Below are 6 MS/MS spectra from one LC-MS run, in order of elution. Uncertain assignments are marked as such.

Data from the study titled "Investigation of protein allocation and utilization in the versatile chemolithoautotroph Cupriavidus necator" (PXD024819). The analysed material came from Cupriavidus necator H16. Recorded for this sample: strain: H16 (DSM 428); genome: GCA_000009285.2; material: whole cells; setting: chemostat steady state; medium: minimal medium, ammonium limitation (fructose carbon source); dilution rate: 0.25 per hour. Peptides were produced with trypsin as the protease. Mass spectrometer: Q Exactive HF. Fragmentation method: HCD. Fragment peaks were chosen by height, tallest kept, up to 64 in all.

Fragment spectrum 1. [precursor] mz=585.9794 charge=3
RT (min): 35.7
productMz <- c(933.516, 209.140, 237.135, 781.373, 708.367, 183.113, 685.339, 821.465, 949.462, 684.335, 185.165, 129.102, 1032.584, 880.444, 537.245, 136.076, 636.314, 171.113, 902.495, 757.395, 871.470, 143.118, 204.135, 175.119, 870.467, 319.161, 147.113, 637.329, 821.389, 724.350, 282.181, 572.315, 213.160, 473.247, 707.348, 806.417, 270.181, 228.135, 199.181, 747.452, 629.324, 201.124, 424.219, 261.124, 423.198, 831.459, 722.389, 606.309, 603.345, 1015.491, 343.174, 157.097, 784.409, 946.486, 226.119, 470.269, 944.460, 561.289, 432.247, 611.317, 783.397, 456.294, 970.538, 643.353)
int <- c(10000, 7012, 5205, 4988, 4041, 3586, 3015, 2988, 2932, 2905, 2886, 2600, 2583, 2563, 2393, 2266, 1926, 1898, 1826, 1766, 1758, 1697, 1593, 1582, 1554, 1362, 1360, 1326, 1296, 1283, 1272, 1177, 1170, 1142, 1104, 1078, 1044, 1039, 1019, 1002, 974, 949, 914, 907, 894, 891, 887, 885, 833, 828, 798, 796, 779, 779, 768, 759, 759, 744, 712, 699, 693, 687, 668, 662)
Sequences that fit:
  VVHTEAALINAVNM[Oxidation]TR as its M+1 isotope - 99%
Formula: C74H127N23O24S; Theoretical neutral mass: 1753.9145 Da; Order not shown by the fragments: V1-A6, M14-T15
Fragment matches:
175.119 y1
423.198 y3
537.245 y4
636.314 y5
707.348 y6
821.389 y7
637.329 b6
708.367 b7
473.247 y4-CH4SO
572.315 y5-CH4SO
643.353 y6-CH4SO
757.395 y7-CH4SO

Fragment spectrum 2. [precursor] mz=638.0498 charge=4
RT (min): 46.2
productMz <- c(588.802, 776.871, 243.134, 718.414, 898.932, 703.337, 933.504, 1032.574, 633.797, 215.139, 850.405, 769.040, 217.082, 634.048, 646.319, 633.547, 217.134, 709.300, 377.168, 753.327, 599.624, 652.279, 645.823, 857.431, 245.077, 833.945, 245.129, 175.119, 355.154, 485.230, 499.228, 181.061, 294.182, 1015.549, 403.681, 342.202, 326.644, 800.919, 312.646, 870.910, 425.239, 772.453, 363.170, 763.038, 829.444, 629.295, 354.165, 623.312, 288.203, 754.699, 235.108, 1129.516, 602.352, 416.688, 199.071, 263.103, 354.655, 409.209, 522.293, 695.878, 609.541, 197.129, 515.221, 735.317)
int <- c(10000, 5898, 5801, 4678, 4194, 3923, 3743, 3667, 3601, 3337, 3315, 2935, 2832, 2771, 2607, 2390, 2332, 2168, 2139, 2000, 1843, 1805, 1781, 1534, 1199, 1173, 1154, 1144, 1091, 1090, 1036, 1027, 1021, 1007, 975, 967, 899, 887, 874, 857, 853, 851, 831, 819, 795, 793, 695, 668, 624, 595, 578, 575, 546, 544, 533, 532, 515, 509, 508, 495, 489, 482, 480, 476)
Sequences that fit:
  DEGGRHTPFFNN[Deamidated]YRPQFYFR - 65%
  DEGGRHTPFFN[Deamidated]NYRPQFYFR - 30%
These differ only in where the modification sits.
Fragment matches, taking the likeliest candidate:
175.119 y1
857.431 y6
588.802 y8^2
646.319 y9^2
703.337 y10^2
776.871 y11^2
850.405 y12^2
898.932 y13^2
599.624 y13^3
769.040 y18^3
245.077 b2
515.221 b5
652.279 b6
326.644 b6^2
753.327 b7
377.168 b7^2
499.228 b9^2
735.317 b7-H2O
416.688 b8-H2O^2
217.082 a2
633.547 p-H2O^4
633.797 p-NH3^4
217.134 internal PF-CO
245.129 internal PF
634.048 p-NH3^4 13C

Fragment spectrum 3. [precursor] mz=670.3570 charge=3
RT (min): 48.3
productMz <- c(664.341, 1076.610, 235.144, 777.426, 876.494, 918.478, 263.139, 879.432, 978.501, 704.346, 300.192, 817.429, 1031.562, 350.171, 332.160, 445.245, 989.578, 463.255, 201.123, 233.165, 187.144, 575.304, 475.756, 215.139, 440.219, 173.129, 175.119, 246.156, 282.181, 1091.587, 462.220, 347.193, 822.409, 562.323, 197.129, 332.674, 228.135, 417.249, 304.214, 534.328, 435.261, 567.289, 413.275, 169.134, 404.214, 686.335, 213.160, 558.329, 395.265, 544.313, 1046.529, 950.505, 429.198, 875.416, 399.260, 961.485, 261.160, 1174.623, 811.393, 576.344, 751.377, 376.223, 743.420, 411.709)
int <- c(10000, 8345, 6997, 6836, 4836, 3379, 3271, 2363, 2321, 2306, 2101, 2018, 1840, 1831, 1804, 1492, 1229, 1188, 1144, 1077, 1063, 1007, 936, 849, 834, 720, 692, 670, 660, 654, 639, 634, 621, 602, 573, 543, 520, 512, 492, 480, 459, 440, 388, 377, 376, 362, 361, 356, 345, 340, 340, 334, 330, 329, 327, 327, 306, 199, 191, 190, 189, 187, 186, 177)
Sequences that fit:
  VQLHTN[Deamidated]QGVITIELDAEK - 90%
  VQLHTNQ[Deamidated]GVITIELDAEK - 10%
These differ only in where the modification sits.
Formula: C87H145N23O31; Theoretical neutral mass: 2008.0477 Da; Order not shown by the fragments: V1-Q2, L3-Q7, A16-K18
Fragment matches, taking the likeliest candidate:
347.193 y3
462.220 y4
575.304 y5
704.346 y6
817.429 y7
918.478 y8
1031.562 y9
228.135 b2
822.409 b7
411.709 b7^2
879.432 b8
440.219 b8^2
978.501 b9
1091.587 b10
686.335 y6-H2O
1174.623 b11-H2O
950.505 a9
429.198 internal ELDA

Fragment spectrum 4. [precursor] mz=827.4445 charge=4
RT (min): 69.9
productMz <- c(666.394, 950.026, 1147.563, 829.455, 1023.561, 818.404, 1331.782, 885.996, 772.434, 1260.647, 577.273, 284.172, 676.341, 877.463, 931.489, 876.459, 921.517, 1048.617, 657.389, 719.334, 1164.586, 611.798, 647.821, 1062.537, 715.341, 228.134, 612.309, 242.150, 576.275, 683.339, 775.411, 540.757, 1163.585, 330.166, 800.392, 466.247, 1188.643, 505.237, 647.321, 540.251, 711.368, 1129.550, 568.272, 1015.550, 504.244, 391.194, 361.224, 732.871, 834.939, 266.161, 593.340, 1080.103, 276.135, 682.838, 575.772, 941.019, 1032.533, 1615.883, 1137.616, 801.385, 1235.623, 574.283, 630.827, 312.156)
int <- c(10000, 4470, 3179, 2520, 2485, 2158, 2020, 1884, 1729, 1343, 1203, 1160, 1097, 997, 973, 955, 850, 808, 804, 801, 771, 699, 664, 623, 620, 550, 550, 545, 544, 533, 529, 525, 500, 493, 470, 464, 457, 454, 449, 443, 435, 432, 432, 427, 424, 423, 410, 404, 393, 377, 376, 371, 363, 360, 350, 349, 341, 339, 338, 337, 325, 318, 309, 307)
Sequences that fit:
  LGAFDSQVLTDLFGAINPDPRPAGLETLLHK as its M+1 isotope - 99%
Formula: C150H237N39O45; Theoretical neutral mass: 3304.7456 Da; Order not shown by the fragments: L1-A3, F4-D5, S6-Q7, P18-D19, P20-L29, H30-K31
Fragment matches:
284.172 y2
1331.782 y12
666.394 y12^2
772.434 y14^2
829.455 y15^2
885.996 y16^2
921.517 y17^2
950.026 y18^2
1023.561 y19^2
1080.103 y20^2
1137.616 y21^2
242.150 b3
504.244 b5
719.334 b7
818.404 b8
931.489 b9
1032.533 b10
1147.563 b11
1260.647 b12
266.161 y2-H2O
657.389 y12-H2O^2
941.019 y18-H2O^2
800.392 b8-H2O
801.385 b8-NH3
1129.550 b11-H2O
228.134 internal QV
276.135 internal GAF
312.156 internal LTD-H2O
330.166 internal LTD

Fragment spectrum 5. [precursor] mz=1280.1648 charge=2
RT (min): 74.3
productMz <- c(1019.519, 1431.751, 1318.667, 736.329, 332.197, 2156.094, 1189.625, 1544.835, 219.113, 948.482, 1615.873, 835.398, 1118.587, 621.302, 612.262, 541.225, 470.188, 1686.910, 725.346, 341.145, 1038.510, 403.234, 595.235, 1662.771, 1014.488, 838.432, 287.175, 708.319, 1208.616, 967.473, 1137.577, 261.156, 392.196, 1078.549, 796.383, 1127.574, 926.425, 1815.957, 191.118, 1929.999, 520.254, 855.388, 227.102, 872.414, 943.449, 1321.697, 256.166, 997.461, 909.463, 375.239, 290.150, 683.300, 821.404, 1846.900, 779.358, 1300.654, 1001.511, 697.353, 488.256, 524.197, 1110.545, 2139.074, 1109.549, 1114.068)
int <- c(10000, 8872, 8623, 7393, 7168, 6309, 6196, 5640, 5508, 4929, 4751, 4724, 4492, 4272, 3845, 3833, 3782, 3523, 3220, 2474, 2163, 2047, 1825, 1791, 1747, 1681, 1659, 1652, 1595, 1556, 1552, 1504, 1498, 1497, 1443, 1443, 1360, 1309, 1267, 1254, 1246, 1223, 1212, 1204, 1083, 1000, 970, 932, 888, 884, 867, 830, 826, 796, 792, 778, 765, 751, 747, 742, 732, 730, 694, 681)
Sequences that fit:
  FAIAPENEAALLEAVALVDTQMNK as its M+1 isotope - 99%
Formula: C113H184N28O37S; Theoretical neutral mass: 2557.3098 Da; Order not shown by the fragments: F1-A2, P5-E6, N23-K24
Fragment matches:
261.156 y2
392.196 y3
520.254 y4
621.302 y5
736.329 y6
835.398 y7
948.482 y8
1019.519 y9
1118.587 y10
1189.625 y11
1318.667 y12
1431.751 y13
1544.835 y14
1615.873 y15
1686.910 y16
1815.957 y17
1929.999 y18
2156.094 y20
1078.549 y20^2
1114.068 y21^2
219.113 b2
332.197 b3
403.234 b4
872.414 b8
943.449 b9
1014.488 b10
1127.574 b11
1001.511 y9-H2O
1300.654 y12-H2O
2139.074 y20-NH3
855.388 b8-NH3
926.425 b9-NH3
997.461 b10-NH3
1110.545 b11-NH3
191.118 a2
375.239 a4
227.102 internal PE
256.166 internal AIA
341.145 internal PEN
470.188 internal PENE
541.225 internal PENEA
612.262 internal PENEAA

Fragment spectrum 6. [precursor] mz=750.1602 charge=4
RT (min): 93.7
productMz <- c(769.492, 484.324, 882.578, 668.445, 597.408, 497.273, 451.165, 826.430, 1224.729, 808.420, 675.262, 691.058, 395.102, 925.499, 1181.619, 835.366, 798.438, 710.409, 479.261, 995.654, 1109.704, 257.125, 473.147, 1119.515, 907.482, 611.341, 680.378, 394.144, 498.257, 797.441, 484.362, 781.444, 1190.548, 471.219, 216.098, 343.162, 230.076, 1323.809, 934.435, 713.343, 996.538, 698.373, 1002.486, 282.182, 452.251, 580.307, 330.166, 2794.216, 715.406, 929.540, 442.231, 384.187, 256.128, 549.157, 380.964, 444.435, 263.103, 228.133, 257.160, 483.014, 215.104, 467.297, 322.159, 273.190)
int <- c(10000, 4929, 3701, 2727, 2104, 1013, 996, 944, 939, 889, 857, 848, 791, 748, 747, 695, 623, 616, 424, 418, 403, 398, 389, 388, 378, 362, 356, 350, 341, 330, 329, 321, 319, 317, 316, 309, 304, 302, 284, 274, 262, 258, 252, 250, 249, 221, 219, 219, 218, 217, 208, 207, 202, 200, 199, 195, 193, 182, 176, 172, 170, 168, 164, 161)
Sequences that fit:
  GASPALTDLVAGQVDFMVDNLITALPLVR as its M+1 isotope - 99%
Formula: C134H222N34O41S; Theoretical neutral mass: 2995.6052 Da; Order not shown by the fragments: G1-S3, P4-A5, T7-D8, G12-Q13, V14-M17, P26-R29
Fragment matches:
484.324 y4
597.408 y5
668.445 y6
769.492 y7
882.578 y8
995.654 y9
1109.704 y10
1224.729 y11
1323.809 y12
216.098 b3
384.187 b5
497.273 b6
713.343 b8
826.430 b9
925.499 b10
996.538 b11
1181.619 b13
257.160 y2-NH3
467.297 y4-NH3
479.261 b6-H2O
580.307 b7-H2O
808.420 b9-H2O
907.482 b10-H2O
798.438 a9
215.104 internal VD
228.133 internal QV
230.076 internal DN
256.128 internal ASP
257.125 internal AGQ
263.103 internal DF
282.182 internal PAL
330.166 internal LTD
343.162 internal QVD
394.144 internal DFM
442.231 internal VDNL
498.257 internal PALTD
611.341 internal PALTDL